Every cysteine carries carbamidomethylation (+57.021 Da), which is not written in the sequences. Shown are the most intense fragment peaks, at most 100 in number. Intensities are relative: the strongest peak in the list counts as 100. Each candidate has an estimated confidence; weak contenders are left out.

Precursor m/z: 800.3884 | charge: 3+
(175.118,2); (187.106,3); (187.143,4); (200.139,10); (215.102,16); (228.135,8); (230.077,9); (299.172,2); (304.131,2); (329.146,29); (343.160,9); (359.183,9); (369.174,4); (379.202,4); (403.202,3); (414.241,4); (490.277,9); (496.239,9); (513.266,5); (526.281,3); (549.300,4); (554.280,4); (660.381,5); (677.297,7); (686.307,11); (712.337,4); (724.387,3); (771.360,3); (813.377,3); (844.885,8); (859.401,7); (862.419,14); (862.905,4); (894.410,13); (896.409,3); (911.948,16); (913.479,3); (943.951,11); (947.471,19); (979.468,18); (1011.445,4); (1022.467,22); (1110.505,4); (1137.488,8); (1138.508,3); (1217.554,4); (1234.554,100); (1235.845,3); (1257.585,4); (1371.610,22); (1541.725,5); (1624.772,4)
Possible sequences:
#1 VDNLAVVM[Oxidation]GLHPDYFTSFW[Oxidation]R: favoured
Measured neutral mass: 2398.143 Da
What each peak is:
175.118,y1
712.337,y5
859.401,y6
1022.467,y7
1137.488,y8
1234.554,y9
1371.610,y10
686.307,y10++
1541.725,y12
771.360,y12++
844.885,y13++
894.410,y14++
943.951,y15++
979.468,y16++
215.102,b2
329.146,b3
513.266,b5
359.183,y2-H2O
677.297,y10-H2O++
862.419,y14-CH4SO++
911.948,y15-CH4SO++
947.471,y16-CH4SO++
496.239,b5-NH3
187.106,a2
200.139,int. NL-CO
228.135,int. NL
230.077,int. DN
299.172,int. NLA
304.131,int. VM[Oxidation]G
343.160,int. DNL
403.202,int. VVM[Oxidation]G

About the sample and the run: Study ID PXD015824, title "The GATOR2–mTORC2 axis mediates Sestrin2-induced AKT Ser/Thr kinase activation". The specimen is from Homo sapiens. The digesting enzyme was trypsin. Spectra were acquired by HCD fragmentation; the instrument was Orbitrap Fusion.